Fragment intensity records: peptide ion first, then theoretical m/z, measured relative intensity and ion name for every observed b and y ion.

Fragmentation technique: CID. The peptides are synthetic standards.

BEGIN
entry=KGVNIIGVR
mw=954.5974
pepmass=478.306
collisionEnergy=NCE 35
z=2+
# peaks
827.510 1.000 (y8)
444.293 0.379 (y4)
671.420 0.352 (y6)
331.209 0.197 (y3)
557.377 0.179 (y5)
770.488 0.170 (y7)
781.493 0.099 (b8)
175.119 0.074 (y1)
625.403 0.070 (b6)
512.319 0.069 (b5)
285.192 0.038 (b3)
682.425 0.024 (b7)
186.124 0.024 (b2)
399.235 0.021 (b4)
274.187 0.016 (y2)
313.205 0.006 (b6 2+)
200.121 0.006 (b4 2+)
336.214 0.004 (y6 2+)
385.748 0.003 (y7 2+)
279.192 0.001 (y5 2+)
414.259 0.001 (y8 2+)
END

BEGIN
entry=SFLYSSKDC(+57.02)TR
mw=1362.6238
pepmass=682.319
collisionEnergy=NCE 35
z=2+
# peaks
853.383 1.000 (y7)
565.269 0.784 (y9 2+)
1016.447 0.674 (y8)
508.727 0.528 (y8 2+)
766.351 0.441 (y6)
436.197 0.423 (y3)
551.224 0.363 (y4)
348.192 0.265 (b3)
235.108 0.236 (b2)
928.441 0.226 (b8)
1129.531 0.174 (y9)
638.803 0.115 (y10 2+)
427.195 0.090 (y7 2+)
511.255 0.054 (b4)
598.287 0.032 (b5)
383.679 0.032 (y6 2+)
1189.519 0.023 (b10)
276.167 0.019 (y2)
813.414 0.018 (b7)
1088.472 0.010 (b9)
340.163 0.008 (y5 2+)
544.740 0.006 (b9 2+)
407.211 0.003 (b7 2+)
685.319 0.003 (b6)
1276.599 0.001 (y10)
679.319 0.001 (y5)
END

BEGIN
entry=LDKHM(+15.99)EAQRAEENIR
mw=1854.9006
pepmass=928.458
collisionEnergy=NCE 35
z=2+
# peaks
814.402 1.000 (y13 2+)
887.469 0.171 (y7)
750.355 0.097 (y12 2+)
531.289 0.066 (y4)
402.246 0.040 (y3)
1086.565 0.037 (y9)
1325.627 0.034 (b11)
1454.669 0.032 (b12)
731.368 0.021 (y6)
1681.796 0.013 (b14)
770.350 0.013 (b6)
1125.547 0.012 (b9)
1215.608 0.008 (y10)
485.227 0.007 (b8 2+)
608.307 0.007 (y10 2+)
660.331 0.007 (y5)
663.317 0.007 (b11 2+)
421.197 0.006 (b7 2+)
681.825 0.004 (y11 2+)
357.213 0.003 (b3)
871.916 0.002 (y14 2+)
641.308 0.002 (b5)
1362.643 0.002 (y11)
543.786 0.002 (y9 2+)
841.387 0.002 (b7)
841.402 0.002 (b14 2+)
END

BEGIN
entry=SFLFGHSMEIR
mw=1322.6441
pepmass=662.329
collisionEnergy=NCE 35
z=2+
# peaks
829.398 1.000 (y7)
976.467 0.659 (y8)
545.279 0.605 (y9 2+)
1036.456 0.538 (b9)
635.318 0.504 (y5)
488.737 0.500 (y8 2+)
288.203 0.438 (y2)
772.377 0.366 (y6)
348.192 0.230 (b3)
235.108 0.225 (b2)
689.341 0.199 (b6)
1089.551 0.144 (y9)
548.286 0.124 (y4)
618.813 0.105 (y10 2+)
1149.540 0.091 (b10)
386.692 0.087 (y6 2+)
415.203 0.085 (y7 2+)
776.373 0.082 (b7)
417.246 0.055 (y3)
495.260 0.046 (b4)
907.413 0.041 (b8)
552.282 0.030 (b5)
575.273 0.009 (b10 2+)
345.174 0.006 (b6 2+)
518.732 0.006 (b9 2+)
318.163 0.004 (y5 2+)
454.210 0.002 (b8 2+)
END

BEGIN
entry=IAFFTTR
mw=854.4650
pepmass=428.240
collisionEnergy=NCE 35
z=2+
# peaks
671.351 1.000 (y5)
185.128 0.294 (b2)
524.283 0.241 (y4)
336.179 0.215 (y5 2+)
377.214 0.116 (y3)
332.197 0.109 (b3)
742.388 0.106 (y6)
479.265 0.037 (b4)
276.167 0.024 (y2)
371.698 0.008 (y6 2+)
175.119 0.008 (y1)
580.313 0.006 (b5)
681.361 0.006 (b6)
END

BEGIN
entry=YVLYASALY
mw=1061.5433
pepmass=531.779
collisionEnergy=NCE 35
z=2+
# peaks
881.477 1.000 (b8)
182.081 0.760 (y1)
610.324 0.361 (b5)
453.234 0.267 (y4)
697.356 0.135 (b6)
366.202 0.123 (y3)
295.165 0.082 (y2)
768.393 0.081 (b7)
524.271 0.069 (y5)
376.223 0.050 (b3)
687.335 0.045 (y6)
539.286 0.035 (b4)
800.419 0.031 (y7)
263.139 0.020 (b2)
899.487 0.016 (y8)
END

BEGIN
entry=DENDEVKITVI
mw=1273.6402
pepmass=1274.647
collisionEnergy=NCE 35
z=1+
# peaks
943.437 1.000 (b8)
702.258 0.490 (b6)
1143.553 0.319 (b10)
1044.484 0.244 (b9)
573.397 0.170 (y5)
603.189 0.169 (b5)
916.535 0.132 (y8)
830.353 0.125 (b7)
801.508 0.088 (y7)
1159.620 0.074 (y10)
474.147 0.073 (b4)
672.465 0.070 (y6)
1030.578 0.054 (y9)
359.120 0.014 (b3)
445.302 0.007 (y4)
END

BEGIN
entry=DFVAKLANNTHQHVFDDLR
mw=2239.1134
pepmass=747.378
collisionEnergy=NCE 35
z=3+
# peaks
976.966 1.000 (b17 2+)
288.203 0.331 (y2)
840.416 0.223 (y14 2+)
939.982 0.160 (y16 2+)
783.874 0.142 (y13 2+)
904.464 0.124 (y15 2+)
919.453 0.124 (b16 2+)
788.405 0.079 (b14 2+)
665.325 0.072 (y5)
764.394 0.068 (y6)
901.453 0.067 (y7)
362.171 0.062 (b3)
738.871 0.057 (b13 2+)
674.387 0.049 (b6)
670.341 0.048 (b12 2+)
263.103 0.048 (b2)
989.516 0.047 (y17 2+)
403.230 0.045 (y3)
433.208 0.032 (b4)
583.789 0.028 (y9 2+)
1029.511 0.025 (y8)
634.313 0.021 (y10 2+)
691.334 0.020 (y11 2+)
1211.617 0.019 (b11)
606.312 0.014 (b11 2+)
1033.508 0.013 (b18 2+)
561.303 0.012 (b5)
1166.570 0.012 (y9)
861.939 0.012 (b15 2+)
859.467 0.011 (b8)
518.257 0.010 (y4)
1339.675 0.009 (b12)
451.230 0.008 (y7 2+)
1074.558 0.007 (b10)
515.259 0.004 (y8 2+)
1476.734 0.004 (b13)
973.510 0.003 (b9)
487.259 0.003 (b9 2+)
1267.618 0.002 (y10)
373.216 0.002 (b7 2+)
1381.661 0.002 (y11)
281.155 0.001 (b5 2+)
537.783 0.001 (b10 2+)
430.237 0.001 (b8 2+)
1495.704 0.001 (y12)
1575.803 0.001 (b14)
333.166 0.001 (y5 2+)
1722.871 0.001 (b15)
END

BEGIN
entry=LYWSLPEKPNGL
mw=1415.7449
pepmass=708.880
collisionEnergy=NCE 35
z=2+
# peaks
754.409 1.000 (y7)
663.350 0.248 (b5)
570.806 0.074 (y10 2+)
954.525 0.068 (y9)
867.493 0.054 (y8)
1140.605 0.045 (y10)
550.266 0.040 (b4)
528.314 0.036 (y5)
643.332 0.035 (b11 2+)
400.219 0.031 (y4)
463.234 0.027 (b3)
1017.540 0.022 (b8)
277.155 0.020 (b2)
657.357 0.016 (y6)
652.338 0.013 (y11 2+)
889.445 0.008 (b7)
614.822 0.005 (b10 2+)
760.403 0.005 (b6)
434.250 0.005 (y8 2+)
1228.636 0.003 (b10)
377.708 0.003 (y7 2+)
1285.658 0.002 (b11)
1114.593 0.001 (b9)
509.274 0.001 (b8 2+)
1303.668 0.001 (y11)
303.166 0.001 (y3)
329.182 0.001 (y6 2+)
END

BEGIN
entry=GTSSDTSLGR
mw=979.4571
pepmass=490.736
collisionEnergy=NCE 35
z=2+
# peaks
822.395 1.000 (y8)
411.701 0.881 (y8 2+)
533.304 0.575 (y5)
648.331 0.458 (y6)
735.363 0.408 (y7)
432.257 0.401 (y4)
232.140 0.314 (y2)
448.167 0.286 (b5)
345.224 0.216 (y3)
549.215 0.195 (b6)
749.331 0.178 (b8)
159.076 0.152 (b2)
636.247 0.082 (b7)
333.140 0.074 (b4)
175.119 0.064 (y1)
462.225 0.037 (y9 2+)
806.353 0.036 (b9)
246.108 0.020 (b3)
368.185 0.011 (y7 2+)
267.156 0.001 (y5 2+)
END

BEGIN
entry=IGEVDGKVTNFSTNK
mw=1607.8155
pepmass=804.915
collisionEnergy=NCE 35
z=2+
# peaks
1095.579 1.000 (y10)
910.463 0.956 (y8)
1210.606 0.641 (y11)
748.373 0.517 (y14 2+)
655.341 0.473 (y12 2+)
710.347 0.363 (y6)
811.394 0.335 (y7)
699.367 0.284 (b7)
514.251 0.264 (b5)
449.235 0.263 (y4)
596.304 0.231 (y5)
1160.595 0.231 (b11)
719.862 0.221 (y13 2+)
300.155 0.182 (b3)
1013.526 0.177 (b10)
899.483 0.165 (b9)
548.293 0.163 (y10 2+)
1038.558 0.152 (y9)
605.807 0.116 (y11 2+)
362.203 0.105 (y3)
1247.627 0.102 (b12)
1309.675 0.091 (y12)
399.224 0.090 (b4)
1348.674 0.090 (b13)
450.245 0.072 (b9 2+)
261.156 0.069 (y2)
1462.717 0.066 (b14)
798.436 0.063 (b8)
731.862 0.063 (b14 2+)
571.272 0.059 (b6)
580.801 0.026 (b11 2+)
519.783 0.015 (y9 2+)
507.267 0.013 (b10 2+)
1438.717 0.011 (y13)
1495.739 0.010 (y14)
624.317 0.009 (b12 2+)
406.201 0.008 (y7 2+)
350.187 0.006 (b7 2+)
END

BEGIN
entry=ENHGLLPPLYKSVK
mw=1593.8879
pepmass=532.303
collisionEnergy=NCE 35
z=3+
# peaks
466.284 1.000 (y8 2+)
834.508 0.469 (y7)
664.341 0.310 (b6)
607.879 0.256 (y11 2+)
624.372 0.214 (y5)
676.408 0.206 (y12 2+)
522.826 0.191 (y9 2+)
931.561 0.136 (y8)
737.456 0.113 (y6)
381.152 0.113 (b3)
381.201 0.113 (b7 2+)
724.898 0.071 (b13 2+)
417.758 0.069 (y7 2+)
429.727 0.060 (b8 2+)
551.257 0.042 (b5)
461.308 0.038 (y4)
438.173 0.037 (b4)
333.213 0.033 (y3)
486.269 0.032 (b9 2+)
579.368 0.024 (y10 2+)
733.430 0.017 (y13 2+)
312.689 0.017 (y5 2+)
244.093 0.016 (b2)
675.364 0.013 (b12 2+)
332.674 0.009 (b6 2+)
761.394 0.008 (b7)
369.231 0.008 (y6 2+)
567.801 0.006 (b10 2+)
971.531 0.006 (b9)
1134.594 0.006 (b10)
246.181 0.005 (y2)
276.132 0.005 (b5 2+)
167.110 0.003 (y3 2+)
231.158 0.002 (y4 2+)
1044.645 0.002 (y9)
191.079 0.002 (b3 2+)
858.447 0.001 (b8)
1214.751 0.001 (y11)
1262.689 0.001 (b11)
1157.729 0.001 (y10)
147.113 0.001 (y1)
END

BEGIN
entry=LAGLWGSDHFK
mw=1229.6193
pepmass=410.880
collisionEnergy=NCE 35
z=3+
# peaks
523.756 1.000 (y9 2+)
559.275 0.248 (y10 2+)
185.128 0.080 (b2)
438.704 0.056 (y7 2+)
690.321 0.021 (y6)
495.246 0.014 (y8 2+)
345.664 0.014 (y6 2+)
876.400 0.010 (y7)
633.299 0.010 (y5)
147.113 0.010 (y1)
242.150 0.010 (b3)
294.181 0.008 (y2)
317.153 0.007 (y5 2+)
355.234 0.007 (b4)
546.267 0.007 (y4)
431.240 0.006 (y3)
541.313 0.005 (b5)
542.764 0.005 (b10 2+)
598.335 0.003 (b6)
469.230 0.003 (b9 2+)
216.124 0.002 (y3 2+)
800.394 0.001 (b8)
685.367 0.001 (b7)
937.453 0.001 (b9)
989.484 0.001 (y8)
273.637 0.001 (y4 2+)
END